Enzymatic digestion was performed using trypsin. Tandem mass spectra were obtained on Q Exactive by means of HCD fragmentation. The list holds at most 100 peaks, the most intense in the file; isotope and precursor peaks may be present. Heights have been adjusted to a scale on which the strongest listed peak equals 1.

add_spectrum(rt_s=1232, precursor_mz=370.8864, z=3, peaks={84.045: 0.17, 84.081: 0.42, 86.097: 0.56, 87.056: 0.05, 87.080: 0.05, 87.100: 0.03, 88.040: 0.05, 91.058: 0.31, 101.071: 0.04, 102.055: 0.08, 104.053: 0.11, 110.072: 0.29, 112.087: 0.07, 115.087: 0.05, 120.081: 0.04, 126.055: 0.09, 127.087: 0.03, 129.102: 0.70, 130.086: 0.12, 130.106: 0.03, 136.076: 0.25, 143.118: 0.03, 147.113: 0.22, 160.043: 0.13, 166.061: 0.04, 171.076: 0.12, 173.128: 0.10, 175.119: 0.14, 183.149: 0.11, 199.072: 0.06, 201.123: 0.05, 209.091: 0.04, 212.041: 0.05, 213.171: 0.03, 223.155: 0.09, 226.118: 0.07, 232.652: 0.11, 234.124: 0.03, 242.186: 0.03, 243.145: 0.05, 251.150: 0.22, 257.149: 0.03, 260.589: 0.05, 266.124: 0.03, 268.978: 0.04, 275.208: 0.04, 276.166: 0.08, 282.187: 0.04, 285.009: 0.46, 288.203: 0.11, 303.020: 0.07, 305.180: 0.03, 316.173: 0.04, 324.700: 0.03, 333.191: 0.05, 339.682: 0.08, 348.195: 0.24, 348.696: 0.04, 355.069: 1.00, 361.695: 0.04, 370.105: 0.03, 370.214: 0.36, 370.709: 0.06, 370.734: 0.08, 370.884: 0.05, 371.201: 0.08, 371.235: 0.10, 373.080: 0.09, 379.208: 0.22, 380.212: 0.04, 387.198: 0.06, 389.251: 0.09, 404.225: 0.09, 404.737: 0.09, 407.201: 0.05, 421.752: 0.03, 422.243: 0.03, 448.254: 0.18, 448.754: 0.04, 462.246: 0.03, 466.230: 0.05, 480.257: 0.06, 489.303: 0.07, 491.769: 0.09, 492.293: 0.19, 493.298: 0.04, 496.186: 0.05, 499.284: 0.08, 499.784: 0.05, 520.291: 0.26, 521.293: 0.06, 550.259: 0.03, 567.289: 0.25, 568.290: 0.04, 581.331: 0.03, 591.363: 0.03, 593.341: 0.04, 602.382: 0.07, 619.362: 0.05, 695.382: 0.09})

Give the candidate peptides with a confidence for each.
- LHQLVMNKK [firm]

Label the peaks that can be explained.
m/z 84.045: immonium Q-17
m/z 84.081: immonium K-17
m/z 86.097: immonium L/I
m/z 87.056: immonium N
m/z 87.100: immonium L/I 13C
m/z 101.071: immonium Q
m/z 104.053: immonium M
m/z 110.072: immonium H
m/z 129.102: y1-18
m/z 130.086: y1-17
m/z 130.106: y1-18 13C
m/z 147.113: y1
m/z 223.155: a2
m/z 251.150: b2
m/z 275.208: y2
m/z 333.191: y8^3
m/z 370.884: precursor^3
m/z 379.208: b3
m/z 380.212: b3 13C
m/z 389.251: y3
m/z 422.243: y7-17^2
m/z 492.293: b4
m/z 493.298: b4 13C
m/z 499.284: y8^2
m/z 499.784: y8^2 13C
m/z 520.291: y4
m/z 521.293: y4 13C
m/z 591.363: b5
m/z 619.362: y5